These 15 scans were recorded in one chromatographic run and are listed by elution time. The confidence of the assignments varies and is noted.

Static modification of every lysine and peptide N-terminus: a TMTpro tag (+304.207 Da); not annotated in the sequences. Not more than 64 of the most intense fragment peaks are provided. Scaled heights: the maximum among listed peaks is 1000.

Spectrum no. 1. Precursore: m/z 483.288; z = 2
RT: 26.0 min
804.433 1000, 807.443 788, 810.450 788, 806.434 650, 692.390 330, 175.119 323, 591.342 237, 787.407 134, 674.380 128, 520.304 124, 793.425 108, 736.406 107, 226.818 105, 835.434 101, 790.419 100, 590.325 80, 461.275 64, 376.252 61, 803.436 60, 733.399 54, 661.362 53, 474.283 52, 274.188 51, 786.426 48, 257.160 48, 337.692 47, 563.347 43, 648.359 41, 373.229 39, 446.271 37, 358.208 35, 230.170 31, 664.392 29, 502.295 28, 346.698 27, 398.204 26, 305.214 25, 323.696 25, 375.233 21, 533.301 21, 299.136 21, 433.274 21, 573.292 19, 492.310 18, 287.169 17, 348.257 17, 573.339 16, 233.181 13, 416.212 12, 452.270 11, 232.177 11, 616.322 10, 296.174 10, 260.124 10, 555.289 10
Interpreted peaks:
ion	m/z
y1 +R	175.12
y2 +V	274.19
y3 +T	375.23
y4 +A	446.27
y5 +S	533.30
y6 +G	590.33
b1 +A	376.25
b2 +G	433.27
b3 +S	520.30
b4 +A	591.34
b5 +T	692.39
y2-NH3	257.16
y3-NH3	358.21
b3-H2O	502.30
b5-H2O	674.38
a1	348.26
a3	492.31
a4	563.35
a5	664.39
p-H2O²⁺	474.28
internal SAT	260.12
cleaved tag	305.21
First choice: AGSATVR, 0.90

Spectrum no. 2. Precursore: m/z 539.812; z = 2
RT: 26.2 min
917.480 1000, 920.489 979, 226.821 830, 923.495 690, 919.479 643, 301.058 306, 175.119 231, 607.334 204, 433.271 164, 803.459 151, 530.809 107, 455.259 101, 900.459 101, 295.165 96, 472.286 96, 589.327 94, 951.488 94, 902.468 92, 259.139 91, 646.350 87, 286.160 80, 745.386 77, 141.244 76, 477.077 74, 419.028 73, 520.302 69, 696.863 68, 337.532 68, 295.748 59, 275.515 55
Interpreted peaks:
ion	m/z
y1 +R	175.12
y4 +PVT	472.29
y6 +SS	646.35
b1 +Q	433.27
b2 +S	520.30
b3 +S	607.33
b5 +PV	803.46
y2-NH3	259.14
y4-NH3	455.26
b3-H2O	589.33
p-H2O²⁺	530.81
First choice: QSSPVTR, 0.75

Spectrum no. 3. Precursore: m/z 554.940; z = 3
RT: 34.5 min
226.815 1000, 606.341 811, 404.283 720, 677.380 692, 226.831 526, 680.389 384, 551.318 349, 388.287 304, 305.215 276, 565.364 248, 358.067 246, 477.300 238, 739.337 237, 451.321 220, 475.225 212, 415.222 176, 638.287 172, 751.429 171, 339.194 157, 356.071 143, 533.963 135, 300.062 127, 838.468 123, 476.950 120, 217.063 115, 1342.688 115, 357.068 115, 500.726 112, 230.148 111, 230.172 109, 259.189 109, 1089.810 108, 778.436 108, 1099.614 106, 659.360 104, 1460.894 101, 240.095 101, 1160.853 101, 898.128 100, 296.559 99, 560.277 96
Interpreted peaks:
ion	m/z
y4	475.23
y5 +Y	638.29
y6 +T	739.34
b1 +V	404.28
b2 +M(ox)	551.32
cleaved tag	305.22
First choice: VM(ox)STGQTYNADR, 0.90
Probable co-eluting peptide: ATEAM(ox)SADNK, charge 3, m/z 554.63; its peaks: y1 451.32, b2 477.30, y2 565.36, b3 606.34, b4 677.38, y3 680.39, y4 751.43

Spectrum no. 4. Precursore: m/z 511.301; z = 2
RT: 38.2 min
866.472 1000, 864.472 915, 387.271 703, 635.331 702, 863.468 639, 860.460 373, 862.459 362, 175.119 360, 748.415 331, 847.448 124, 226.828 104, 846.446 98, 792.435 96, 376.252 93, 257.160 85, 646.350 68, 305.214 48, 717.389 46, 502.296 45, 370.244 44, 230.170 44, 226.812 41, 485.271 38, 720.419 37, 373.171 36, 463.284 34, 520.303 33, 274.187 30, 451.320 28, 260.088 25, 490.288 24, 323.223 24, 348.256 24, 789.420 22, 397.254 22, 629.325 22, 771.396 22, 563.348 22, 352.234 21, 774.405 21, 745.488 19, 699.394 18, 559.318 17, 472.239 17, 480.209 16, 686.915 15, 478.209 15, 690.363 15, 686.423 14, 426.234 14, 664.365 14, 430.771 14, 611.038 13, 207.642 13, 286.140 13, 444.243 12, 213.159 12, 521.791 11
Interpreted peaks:
ion	m/z
y1 +R	175.12
y2 +V	274.19
y3 +L	387.27
y4 +D	502.30
y5 +G	559.32
y6 +S	646.35
b1 +A	376.25
b2 +S	463.28
b3 +G	520.30
b4 +D	635.33
b5 +L	748.42
y2-NH3	257.16
y3-NH3	370.24
y4-NH3	485.27
y6-NH3	629.33
a1	348.26
a5	720.42
internal SGD	260.09
internal GDL	286.14
internal SGDL	373.17
cleaved tag	305.21
First choice: ASGDLVR, 0.95

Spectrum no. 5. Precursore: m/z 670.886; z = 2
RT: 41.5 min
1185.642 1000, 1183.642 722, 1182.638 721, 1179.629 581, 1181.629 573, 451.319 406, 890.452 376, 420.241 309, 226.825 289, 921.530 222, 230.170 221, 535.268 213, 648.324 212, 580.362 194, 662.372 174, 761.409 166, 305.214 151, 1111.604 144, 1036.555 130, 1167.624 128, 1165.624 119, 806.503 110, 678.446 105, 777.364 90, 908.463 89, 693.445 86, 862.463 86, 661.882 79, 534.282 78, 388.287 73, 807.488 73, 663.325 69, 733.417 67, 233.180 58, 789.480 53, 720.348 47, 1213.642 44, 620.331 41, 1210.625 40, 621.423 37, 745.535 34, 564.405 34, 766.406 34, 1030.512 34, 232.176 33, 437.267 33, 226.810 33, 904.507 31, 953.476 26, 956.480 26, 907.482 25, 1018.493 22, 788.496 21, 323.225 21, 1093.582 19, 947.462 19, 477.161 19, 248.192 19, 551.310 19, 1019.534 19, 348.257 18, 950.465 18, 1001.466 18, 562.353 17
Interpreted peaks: no ion series assigned
First choice: unknown

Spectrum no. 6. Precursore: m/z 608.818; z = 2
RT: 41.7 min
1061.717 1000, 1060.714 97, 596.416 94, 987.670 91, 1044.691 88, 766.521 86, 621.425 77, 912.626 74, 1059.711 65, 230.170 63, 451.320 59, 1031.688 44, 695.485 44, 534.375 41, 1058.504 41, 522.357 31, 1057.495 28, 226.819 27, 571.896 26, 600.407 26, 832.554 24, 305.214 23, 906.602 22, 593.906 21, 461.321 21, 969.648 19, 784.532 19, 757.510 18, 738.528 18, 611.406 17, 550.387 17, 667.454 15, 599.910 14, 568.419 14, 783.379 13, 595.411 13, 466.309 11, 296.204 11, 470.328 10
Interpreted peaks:
ion	m/z
y7	783.38
cleaved tag	305.21
First choice: EAAMTYAR, 0.60

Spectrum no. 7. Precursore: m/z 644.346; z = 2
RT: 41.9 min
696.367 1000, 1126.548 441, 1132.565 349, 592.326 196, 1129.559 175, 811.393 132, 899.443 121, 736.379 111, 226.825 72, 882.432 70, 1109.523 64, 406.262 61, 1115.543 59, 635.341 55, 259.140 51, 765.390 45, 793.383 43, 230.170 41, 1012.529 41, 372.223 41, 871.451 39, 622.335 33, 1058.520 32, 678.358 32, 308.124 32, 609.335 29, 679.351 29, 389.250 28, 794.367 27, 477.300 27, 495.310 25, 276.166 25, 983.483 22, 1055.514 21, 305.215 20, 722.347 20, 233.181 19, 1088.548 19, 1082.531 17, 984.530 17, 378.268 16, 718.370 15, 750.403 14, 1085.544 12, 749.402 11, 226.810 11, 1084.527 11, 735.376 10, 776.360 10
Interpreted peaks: no ion series assigned
First choice: no reliable match

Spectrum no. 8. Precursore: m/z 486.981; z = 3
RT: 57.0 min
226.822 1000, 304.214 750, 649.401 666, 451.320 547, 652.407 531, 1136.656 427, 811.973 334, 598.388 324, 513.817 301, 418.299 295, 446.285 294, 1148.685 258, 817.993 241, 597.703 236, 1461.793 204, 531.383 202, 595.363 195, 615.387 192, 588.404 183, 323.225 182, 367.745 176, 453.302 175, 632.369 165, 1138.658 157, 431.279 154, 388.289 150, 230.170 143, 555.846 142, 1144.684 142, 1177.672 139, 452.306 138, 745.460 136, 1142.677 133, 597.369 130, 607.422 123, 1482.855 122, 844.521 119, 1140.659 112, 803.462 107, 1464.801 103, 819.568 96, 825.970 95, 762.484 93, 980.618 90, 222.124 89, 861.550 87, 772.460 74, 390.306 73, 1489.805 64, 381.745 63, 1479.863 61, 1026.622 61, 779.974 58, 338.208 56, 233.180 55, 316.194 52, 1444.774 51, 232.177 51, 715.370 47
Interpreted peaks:
ion	m/z
y1 +K	451.32
y2 +F	598.39
b3 +RTS	649.40
b4 +L	762.48
b4²⁺	381.75
b5 +V	861.55
b5²⁺	431.28
y6-H2O	980.62
b3-NH3	632.37
b3-H2O²⁺	316.19
b4-NH3	745.46
b5-NH3	844.52
First choice: RTSLVFK, 0.55

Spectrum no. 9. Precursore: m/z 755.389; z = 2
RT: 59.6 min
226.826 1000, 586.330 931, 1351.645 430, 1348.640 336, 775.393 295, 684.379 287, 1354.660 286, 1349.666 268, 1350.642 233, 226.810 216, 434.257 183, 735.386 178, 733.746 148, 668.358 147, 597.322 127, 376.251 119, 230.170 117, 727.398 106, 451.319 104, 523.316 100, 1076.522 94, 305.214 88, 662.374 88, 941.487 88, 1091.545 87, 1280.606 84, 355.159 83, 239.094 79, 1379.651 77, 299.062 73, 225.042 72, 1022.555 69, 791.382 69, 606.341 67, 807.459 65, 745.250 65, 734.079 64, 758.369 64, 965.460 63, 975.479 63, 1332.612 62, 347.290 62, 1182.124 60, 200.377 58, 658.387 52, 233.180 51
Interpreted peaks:
ion	m/z
y7	775.39
y9 +AE	975.48
y10 +T	1076.52
b1 +E	434.26
b3 +TA	606.34
b4 +E	735.39
b8	1091.55
y7-NH3	758.37
cleaved tag	305.21
First choice: ETAEPGAMLMR, 0.85

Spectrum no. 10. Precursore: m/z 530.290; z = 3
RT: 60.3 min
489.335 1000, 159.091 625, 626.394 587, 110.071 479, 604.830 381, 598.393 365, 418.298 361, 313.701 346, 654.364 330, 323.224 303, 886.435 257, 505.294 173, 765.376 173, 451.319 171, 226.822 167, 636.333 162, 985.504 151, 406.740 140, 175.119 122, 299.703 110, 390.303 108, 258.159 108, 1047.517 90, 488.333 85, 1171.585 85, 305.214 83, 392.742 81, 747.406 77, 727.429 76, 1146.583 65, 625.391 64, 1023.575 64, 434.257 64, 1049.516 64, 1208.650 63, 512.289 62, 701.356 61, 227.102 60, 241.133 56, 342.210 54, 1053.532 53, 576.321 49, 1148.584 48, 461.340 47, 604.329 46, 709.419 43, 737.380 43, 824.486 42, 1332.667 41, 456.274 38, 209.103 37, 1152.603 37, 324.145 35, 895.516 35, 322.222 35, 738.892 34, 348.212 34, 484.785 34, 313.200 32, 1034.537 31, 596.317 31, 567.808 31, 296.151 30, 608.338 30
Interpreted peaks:
ion	m/z
y1 +K	451.32
y2 +F	598.39
y3 +E	727.43
y4 +P	824.49
b1 +E	434.26
b2 +A	505.29
b3 +M	636.33
b4 +E	765.38
y3-H2O	709.42
a3	608.34
a4	737.38
cleaved tag	305.21
First choice: EAMEPEFK, 0.99

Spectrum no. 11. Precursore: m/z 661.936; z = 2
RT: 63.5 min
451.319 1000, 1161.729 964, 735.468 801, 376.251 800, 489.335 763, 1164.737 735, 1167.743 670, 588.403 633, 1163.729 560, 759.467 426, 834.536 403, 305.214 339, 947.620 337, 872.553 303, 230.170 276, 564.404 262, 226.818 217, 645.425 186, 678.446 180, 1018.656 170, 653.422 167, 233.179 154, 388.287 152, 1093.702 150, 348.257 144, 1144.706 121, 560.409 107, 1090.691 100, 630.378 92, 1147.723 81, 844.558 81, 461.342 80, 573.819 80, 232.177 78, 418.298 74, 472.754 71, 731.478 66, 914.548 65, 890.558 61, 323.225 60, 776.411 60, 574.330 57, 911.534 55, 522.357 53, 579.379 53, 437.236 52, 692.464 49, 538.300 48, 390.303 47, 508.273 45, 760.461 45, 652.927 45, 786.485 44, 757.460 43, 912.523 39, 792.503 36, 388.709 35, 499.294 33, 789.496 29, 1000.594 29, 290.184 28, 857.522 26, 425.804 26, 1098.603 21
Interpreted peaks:
ion	m/z
y1 +K	451.32
y2 +L	564.40
y3 +N	678.45
y4 +G	735.47
y5 +V	834.54
y6 +L	947.62
b1 +A	376.25
b2 +L	489.34
b3 +V	588.40
b4 +G	645.43
b5 +N	759.47
b6 +L	872.55
a1	348.26
a2	461.34
a3	560.41
a6	844.56
p-H2O²⁺	652.93
p-NH3²⁺	653.42
cleaved tag	305.21
First choice: ALVGNLK, 0.85

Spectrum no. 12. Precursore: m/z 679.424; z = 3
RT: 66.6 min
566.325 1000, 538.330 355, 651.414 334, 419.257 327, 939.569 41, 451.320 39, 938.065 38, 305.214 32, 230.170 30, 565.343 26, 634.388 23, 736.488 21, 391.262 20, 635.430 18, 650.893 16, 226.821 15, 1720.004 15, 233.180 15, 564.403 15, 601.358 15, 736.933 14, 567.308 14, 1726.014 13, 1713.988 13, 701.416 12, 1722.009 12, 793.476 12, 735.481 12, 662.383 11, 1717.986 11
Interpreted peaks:
ion	m/z
y1 +K	451.32
y2 +L	564.40
y4 +TA	736.49
y8²⁺	735.48
b2 +FD	567.31
b5²⁺ +KTT	601.36
b6²⁺ +V	650.89
b7²⁺ +T	701.42
b8²⁺ +A	736.93
b9²⁺ +L	793.48
cleaved tag	305.21
First choice: FDKTTVTALK, 0.90

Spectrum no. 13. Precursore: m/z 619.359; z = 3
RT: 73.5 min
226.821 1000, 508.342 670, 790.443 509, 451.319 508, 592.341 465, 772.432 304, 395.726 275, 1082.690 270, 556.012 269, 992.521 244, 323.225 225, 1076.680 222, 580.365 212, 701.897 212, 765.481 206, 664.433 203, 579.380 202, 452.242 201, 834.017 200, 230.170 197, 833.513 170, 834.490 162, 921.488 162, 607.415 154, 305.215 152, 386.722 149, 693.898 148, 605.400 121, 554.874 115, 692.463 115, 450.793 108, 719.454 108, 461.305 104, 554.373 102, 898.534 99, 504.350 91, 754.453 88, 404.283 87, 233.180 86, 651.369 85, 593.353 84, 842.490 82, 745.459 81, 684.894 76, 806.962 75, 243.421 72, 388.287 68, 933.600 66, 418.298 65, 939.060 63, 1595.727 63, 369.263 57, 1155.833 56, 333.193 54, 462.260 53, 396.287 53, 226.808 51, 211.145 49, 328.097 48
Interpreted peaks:
ion	m/z
y1 +K	451.32
y2 +G	508.34
y3 +V	607.42
y4 +G	664.43
y5 +T	765.48
b1 +V	404.28
b2 +G	461.31
b3 +M	592.34
b5 +PT	790.44
b6 +M	921.49
b7 +A	992.52
b5-H2O	772.43
cleaved tag	305.22
First choice: VGMPTMAVTGVGK, 0.99

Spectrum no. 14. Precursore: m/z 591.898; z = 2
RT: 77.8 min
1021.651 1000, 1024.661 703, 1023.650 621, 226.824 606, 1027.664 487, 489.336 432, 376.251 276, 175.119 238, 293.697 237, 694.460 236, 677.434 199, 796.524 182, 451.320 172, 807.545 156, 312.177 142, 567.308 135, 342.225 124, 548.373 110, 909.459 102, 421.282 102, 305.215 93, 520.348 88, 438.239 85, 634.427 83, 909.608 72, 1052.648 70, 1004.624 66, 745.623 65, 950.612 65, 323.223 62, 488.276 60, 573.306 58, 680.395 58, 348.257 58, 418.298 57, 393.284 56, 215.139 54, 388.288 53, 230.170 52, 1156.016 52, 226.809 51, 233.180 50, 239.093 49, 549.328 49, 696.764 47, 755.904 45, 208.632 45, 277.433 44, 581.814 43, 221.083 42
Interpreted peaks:
ion	m/z
y1 +R	175.12
y6	694.46
y7 +L	807.55
b1 +A	376.25
b2 +L	489.34
b5 +PPL	796.52
b6 +L	909.61
y6-NH3	677.43
a1	348.26
internal LPPL	421.28
internal PPLLV	520.35
cleaved tag	305.22
First choice: ALPPLLVR, 0.75

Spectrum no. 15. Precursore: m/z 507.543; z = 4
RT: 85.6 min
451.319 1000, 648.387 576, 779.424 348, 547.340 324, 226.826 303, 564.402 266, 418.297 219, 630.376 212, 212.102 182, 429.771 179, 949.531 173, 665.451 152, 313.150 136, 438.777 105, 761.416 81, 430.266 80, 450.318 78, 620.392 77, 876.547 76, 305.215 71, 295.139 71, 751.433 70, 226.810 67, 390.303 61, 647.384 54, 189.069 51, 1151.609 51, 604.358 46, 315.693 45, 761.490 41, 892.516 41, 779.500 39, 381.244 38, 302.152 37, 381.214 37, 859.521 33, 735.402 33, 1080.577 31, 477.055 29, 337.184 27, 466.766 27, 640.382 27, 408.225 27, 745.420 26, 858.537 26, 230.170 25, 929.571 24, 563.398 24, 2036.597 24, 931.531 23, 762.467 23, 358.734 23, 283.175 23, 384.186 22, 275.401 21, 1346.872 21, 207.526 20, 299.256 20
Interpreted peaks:
ion	m/z
y1 +K	451.32
y2 +L	564.40
y3 +T	665.45
y5 +PN	876.55
y5²⁺	438.78
b1 +I	418.30
b2 +E	547.34
b3 +T	648.39
b4 +M	779.42
b5 +L	892.52
b6 +G	949.53
b7 +M	1080.58
b8 +A	1151.61
y4-NH3	762.47
y4-H2O²⁺	381.24
y5-H2O	858.54
y5-NH3	859.52
y5-H2O²⁺	429.77
y5-NH3²⁺	430.27
y6-H2O	929.57
b3-H2O	630.38
b4-H2O	761.42
a1	390.30
a3	620.39
a4	751.43
internal GM	189.07
internal PN	212.10
internal PNT-H2O	295.14
internal MLG	302.15
internal PNT	313.15
internal APNT	384.19
cleaved tag	305.22
First choice: IETMLGMAPNTLK, 0.99

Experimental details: Digestion of the proteins employed trypsin. MS used: Orbitrap Fusion Lumos.